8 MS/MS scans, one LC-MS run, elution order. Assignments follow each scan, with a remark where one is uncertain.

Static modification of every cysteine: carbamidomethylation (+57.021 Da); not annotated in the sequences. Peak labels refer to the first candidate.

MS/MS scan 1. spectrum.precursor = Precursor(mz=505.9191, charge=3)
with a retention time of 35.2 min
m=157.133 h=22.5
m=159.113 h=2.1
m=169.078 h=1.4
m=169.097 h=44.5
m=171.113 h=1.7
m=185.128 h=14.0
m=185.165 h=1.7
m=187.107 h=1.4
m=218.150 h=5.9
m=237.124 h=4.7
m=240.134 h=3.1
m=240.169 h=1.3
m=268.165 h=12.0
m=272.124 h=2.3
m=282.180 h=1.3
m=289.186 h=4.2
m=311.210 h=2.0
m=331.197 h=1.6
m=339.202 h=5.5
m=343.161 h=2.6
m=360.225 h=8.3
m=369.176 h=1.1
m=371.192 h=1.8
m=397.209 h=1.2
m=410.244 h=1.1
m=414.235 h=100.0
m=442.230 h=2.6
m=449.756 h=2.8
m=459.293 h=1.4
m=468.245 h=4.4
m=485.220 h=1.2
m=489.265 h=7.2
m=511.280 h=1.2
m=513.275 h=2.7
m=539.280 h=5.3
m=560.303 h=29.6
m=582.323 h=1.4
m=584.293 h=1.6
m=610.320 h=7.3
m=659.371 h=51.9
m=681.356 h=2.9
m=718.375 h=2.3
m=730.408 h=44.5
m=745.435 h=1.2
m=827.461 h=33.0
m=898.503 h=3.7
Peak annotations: a2 159.113, b2-H2O 169.097, b2 187.107, y3 331.197, y4 459.293, y7 718.375
Suggested sequence: VSPDGGWVSGDKPSK
Confidence in the match: 55%
Further peaks fit a co-eluting peptide: IAPAVAEAAAK [z=2] - b2 185.128, y2 218.150, b3 282.180, y3 289.186, y4 360.225, y5 489.265, y6 560.303, y7 659.371, y8 730.408, y9 827.461, y10 898.503

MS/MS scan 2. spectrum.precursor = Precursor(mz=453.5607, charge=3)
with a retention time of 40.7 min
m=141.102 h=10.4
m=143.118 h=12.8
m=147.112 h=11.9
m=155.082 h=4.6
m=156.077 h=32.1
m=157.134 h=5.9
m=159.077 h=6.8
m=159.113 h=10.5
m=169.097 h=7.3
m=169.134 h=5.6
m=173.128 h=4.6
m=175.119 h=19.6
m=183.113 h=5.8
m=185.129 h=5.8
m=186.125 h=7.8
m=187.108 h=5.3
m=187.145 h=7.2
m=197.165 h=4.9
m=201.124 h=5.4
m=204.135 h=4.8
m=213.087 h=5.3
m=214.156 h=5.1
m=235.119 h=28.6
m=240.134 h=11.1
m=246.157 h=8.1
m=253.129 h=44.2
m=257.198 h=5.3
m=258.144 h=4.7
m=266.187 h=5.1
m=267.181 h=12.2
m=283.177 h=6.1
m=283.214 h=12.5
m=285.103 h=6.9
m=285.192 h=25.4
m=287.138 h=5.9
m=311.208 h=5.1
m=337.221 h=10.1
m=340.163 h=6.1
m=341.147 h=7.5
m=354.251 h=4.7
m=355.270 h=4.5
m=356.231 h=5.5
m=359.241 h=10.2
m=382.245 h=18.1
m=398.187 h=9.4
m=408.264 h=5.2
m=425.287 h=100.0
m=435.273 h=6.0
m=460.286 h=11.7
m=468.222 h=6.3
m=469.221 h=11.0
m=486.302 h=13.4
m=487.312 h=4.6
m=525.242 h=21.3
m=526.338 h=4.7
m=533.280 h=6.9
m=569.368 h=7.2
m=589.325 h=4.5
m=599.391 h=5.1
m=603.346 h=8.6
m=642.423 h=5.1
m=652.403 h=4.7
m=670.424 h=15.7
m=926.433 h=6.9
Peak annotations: y1 175.119, b4++ 235.119, y2 246.157, b2 285.103, y3 359.241, b3 398.187, y4 460.286, b4 469.221, y5 589.325
Suggested sequence: M[+15.9949]HLAVSDETLAR
Confidence in the match: 85%

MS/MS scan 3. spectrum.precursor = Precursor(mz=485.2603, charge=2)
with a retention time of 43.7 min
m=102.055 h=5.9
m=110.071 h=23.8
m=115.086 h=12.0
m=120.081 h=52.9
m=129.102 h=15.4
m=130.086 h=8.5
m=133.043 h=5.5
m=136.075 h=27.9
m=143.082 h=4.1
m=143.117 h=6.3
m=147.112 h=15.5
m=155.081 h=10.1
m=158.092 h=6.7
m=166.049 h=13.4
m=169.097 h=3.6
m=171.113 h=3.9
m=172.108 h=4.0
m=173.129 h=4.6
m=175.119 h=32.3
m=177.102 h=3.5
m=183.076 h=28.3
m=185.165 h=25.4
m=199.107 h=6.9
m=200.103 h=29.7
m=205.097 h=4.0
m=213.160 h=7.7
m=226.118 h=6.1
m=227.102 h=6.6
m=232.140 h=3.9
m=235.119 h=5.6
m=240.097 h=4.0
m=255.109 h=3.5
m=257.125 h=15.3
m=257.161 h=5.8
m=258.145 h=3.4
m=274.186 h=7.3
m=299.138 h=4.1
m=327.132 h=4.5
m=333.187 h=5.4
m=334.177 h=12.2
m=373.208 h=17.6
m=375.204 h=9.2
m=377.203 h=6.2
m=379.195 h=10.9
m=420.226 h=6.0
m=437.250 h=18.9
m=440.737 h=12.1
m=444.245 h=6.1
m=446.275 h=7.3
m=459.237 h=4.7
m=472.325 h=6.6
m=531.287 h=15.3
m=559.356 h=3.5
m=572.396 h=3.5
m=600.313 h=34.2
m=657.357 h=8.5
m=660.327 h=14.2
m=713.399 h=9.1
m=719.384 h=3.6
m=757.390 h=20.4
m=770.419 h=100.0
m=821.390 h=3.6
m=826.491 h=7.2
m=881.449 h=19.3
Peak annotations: Y immonium 136.075, int GL-CO 143.117, y1-NH3 158.092, int GL 171.113, a2 172.108, y1 175.119, b2-NH3 183.076, b2 200.103, b3-NH3 240.097, b3 257.125, y2-NH3 257.161, y2 274.186, int YY-CO 299.138, int YY 327.132, int GLY 334.177, y6-NH3++ 377.203, y3-NH3 420.226, y3 437.250, y4 600.313, y5 713.399, y6 770.419, y7-NH3 881.449
Suggested sequence: AQGLYYVR
Confidence in the match: 95%
Further peaks fit a co-eluting peptide: HPAVQEACIIGTR [z=3] - b2 235.119, y3 333.187, y4 446.275, y5 559.356, y6 719.384

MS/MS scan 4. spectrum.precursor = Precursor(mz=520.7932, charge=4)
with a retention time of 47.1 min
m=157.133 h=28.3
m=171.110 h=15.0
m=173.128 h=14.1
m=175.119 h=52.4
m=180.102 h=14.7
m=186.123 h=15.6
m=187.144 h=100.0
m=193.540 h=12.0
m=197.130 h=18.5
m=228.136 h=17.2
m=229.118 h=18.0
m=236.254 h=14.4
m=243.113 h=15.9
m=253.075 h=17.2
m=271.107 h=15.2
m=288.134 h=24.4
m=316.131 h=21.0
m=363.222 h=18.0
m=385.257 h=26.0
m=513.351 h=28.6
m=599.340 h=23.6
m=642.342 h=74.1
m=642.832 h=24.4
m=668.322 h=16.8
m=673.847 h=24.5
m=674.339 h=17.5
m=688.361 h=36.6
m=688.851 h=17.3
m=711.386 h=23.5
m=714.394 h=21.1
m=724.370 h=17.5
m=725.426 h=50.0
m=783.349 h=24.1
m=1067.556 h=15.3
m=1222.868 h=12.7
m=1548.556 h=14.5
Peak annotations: none made
Suggested sequence: unknown

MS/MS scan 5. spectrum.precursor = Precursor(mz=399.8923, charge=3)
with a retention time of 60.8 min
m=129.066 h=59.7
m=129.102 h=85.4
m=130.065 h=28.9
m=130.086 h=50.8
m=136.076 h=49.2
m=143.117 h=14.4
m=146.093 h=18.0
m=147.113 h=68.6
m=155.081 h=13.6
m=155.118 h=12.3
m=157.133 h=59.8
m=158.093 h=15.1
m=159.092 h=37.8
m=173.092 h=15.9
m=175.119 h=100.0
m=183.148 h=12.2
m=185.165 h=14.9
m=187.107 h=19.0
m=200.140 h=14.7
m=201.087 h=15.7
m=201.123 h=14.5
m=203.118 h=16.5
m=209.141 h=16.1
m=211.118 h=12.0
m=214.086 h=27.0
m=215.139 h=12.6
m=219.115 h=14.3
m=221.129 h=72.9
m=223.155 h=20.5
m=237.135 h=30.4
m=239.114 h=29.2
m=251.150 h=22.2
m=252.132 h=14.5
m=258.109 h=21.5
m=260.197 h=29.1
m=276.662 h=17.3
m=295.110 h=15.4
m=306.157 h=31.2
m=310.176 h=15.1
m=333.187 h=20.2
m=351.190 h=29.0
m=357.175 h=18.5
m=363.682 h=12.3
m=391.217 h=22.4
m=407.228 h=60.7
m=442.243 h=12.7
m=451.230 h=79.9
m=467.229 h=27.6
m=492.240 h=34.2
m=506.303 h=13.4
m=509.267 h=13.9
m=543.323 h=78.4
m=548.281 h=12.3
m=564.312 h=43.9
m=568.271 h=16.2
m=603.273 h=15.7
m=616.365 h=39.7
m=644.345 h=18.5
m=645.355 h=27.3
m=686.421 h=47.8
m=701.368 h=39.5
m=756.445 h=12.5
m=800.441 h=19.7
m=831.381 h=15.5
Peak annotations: b2 129.066, y1-H2O 129.102, y1-NH3 130.086, Y immonium 136.076, y1 147.113, y2 310.176, y3 407.228, y6 756.445
Suggested sequence: AGAELLHVPYK
Confidence in the match: 90%

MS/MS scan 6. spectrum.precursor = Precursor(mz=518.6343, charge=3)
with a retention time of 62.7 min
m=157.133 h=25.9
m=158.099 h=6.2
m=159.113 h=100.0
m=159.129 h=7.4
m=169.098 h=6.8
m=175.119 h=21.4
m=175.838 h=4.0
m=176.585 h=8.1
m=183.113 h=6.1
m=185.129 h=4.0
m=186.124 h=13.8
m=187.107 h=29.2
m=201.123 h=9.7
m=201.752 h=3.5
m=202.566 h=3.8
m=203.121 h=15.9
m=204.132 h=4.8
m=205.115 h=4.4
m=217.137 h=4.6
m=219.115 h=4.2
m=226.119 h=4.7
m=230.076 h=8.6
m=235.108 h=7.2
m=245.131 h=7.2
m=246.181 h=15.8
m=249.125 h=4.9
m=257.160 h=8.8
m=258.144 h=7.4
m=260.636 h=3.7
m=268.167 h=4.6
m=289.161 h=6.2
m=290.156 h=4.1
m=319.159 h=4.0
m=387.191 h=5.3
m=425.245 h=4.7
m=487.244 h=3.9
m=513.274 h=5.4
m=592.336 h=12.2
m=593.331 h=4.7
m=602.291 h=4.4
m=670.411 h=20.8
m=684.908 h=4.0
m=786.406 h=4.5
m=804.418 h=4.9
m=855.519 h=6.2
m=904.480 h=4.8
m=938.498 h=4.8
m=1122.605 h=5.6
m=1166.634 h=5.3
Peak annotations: none made
Suggested sequence: not identified

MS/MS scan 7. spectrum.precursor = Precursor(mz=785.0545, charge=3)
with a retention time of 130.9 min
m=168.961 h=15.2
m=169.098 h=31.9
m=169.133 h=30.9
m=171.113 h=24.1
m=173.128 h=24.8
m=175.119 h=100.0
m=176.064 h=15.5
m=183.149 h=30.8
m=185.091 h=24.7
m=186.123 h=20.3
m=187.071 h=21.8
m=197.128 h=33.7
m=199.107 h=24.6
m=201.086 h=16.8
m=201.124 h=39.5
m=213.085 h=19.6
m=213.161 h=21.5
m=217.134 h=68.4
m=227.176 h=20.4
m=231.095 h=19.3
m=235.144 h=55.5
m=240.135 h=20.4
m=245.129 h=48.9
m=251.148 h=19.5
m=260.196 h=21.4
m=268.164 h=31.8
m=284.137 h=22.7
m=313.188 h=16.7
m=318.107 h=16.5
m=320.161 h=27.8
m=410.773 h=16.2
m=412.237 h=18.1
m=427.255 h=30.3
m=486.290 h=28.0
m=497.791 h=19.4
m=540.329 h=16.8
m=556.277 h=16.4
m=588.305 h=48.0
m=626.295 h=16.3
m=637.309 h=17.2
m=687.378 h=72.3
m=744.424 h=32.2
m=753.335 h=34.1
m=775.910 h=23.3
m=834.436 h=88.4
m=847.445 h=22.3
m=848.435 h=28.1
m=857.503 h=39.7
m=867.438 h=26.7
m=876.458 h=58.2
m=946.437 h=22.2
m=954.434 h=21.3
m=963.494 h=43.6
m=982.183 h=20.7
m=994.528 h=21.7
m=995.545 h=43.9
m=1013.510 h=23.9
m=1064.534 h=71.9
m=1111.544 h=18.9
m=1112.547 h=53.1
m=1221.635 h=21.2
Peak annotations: y1 175.119, a2 235.144, b2-H2O 245.129, int VNV 313.188, b3 320.161, y5 588.305, y6 687.378, y7 834.436, y15++ 867.438, y8 963.494, y9 1064.534
Suggested sequence: YVGVSNETPWGVTEFVNVAER
Confidence in the match: 90%

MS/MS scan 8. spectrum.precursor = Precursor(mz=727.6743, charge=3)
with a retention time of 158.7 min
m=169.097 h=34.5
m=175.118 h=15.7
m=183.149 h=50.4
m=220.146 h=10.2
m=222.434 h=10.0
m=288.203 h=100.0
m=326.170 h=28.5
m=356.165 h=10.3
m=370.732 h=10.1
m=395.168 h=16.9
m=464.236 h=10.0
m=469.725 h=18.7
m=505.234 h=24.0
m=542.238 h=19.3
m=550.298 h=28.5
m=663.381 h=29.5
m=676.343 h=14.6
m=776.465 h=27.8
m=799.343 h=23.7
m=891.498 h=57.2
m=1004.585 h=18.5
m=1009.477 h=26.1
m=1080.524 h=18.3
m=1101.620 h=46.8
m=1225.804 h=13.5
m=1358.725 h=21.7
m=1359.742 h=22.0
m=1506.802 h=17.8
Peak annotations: none made
Suggested sequence: no peptide assigned

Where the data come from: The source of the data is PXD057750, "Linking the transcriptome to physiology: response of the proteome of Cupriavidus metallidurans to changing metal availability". Sample origin: Cupriavidus metallidurans CH34. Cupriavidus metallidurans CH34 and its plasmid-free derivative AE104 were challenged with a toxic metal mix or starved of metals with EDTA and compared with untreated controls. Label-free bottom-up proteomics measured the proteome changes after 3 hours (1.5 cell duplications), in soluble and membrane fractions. Sample conditions: medium: Tris-buffered mineral salt medium with sodium gluconate. Digestion protease: trypsin. Mass spectrometer Orbitrap Exploris 480, fragmentation HCD.